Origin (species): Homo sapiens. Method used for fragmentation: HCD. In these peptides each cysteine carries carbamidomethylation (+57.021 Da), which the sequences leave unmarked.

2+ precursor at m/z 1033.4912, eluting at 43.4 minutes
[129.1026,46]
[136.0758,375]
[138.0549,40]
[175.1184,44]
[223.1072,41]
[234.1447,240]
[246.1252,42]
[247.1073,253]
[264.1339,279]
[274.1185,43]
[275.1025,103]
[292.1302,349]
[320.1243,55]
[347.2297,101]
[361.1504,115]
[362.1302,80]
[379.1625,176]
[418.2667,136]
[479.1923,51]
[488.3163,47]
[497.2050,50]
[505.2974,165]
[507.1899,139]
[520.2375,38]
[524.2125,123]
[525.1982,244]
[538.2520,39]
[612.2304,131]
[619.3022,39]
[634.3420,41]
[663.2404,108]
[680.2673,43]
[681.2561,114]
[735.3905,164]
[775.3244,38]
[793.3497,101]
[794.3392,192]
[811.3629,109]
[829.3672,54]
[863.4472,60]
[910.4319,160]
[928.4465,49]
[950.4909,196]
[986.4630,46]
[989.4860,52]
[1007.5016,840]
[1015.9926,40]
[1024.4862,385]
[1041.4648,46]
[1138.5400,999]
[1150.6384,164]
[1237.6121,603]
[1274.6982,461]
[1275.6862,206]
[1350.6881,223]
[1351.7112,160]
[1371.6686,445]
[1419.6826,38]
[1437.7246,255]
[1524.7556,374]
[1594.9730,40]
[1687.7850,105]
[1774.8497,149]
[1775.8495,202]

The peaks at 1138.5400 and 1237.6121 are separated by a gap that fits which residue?
The difference is 99.0721, which corresponds to valine (V), residue mass 99.0684.

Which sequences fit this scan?
QYSYSSLVMGSQTESALSK
Probability correct: 0.99
Could also be: nothing close

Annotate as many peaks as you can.
m/z 234.1447: y2
m/z 347.2297: y3
m/z 418.2667: y4
m/z 505.2974: y5
m/z 634.3420: y6
m/z 735.3905: y7
m/z 863.4472: y8
m/z 950.4909: y9
m/z 1007.5016: y10
m/z 1138.5400: y11
m/z 1237.6121: y12
m/z 619.3022: y12^2
m/z 1350.6881: y13
m/z 1437.7246: y14
m/z 1524.7556: y15
m/z 1774.8497: y17
m/z 292.1302: b2
m/z 379.1625: b3
m/z 829.3672: b7
m/z 928.4465: b8
m/z 129.1026: y1-H2O
m/z 989.4860: y10-H2O
m/z 274.1185: b2-H2O
m/z 275.1025: b2-NH3
m/z 361.1504: b3-H2O
m/z 362.1302: b3-NH3
m/z 524.2125: b4-H2O
m/z 525.1982: b4-NH3
m/z 612.2304: b5-NH3
m/z 811.3629: b7-H2O
m/z 910.4319: b8-H2O
m/z 1041.4648: b9-H2O
m/z 264.1339: a2
m/z 1024.4862: precursor-H2O^2
m/z 136.0758: immonium Y
m/z 1775.8495: y17 iso1

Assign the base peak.
m/z 1138.5400 is identified as y11, representing the last 11 residues (MGSQTESALSK), charge 1+.

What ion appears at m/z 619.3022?
Ion y12^2 is the peak at m/z 619.3022: the last 12 residues (VMGSQTESALSK), charge 2+.

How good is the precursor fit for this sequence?
The calculated value is m/z 1033.4910, and the resulting error is +0.2 ppm.

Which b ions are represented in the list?
b2, b3, b7 and b8.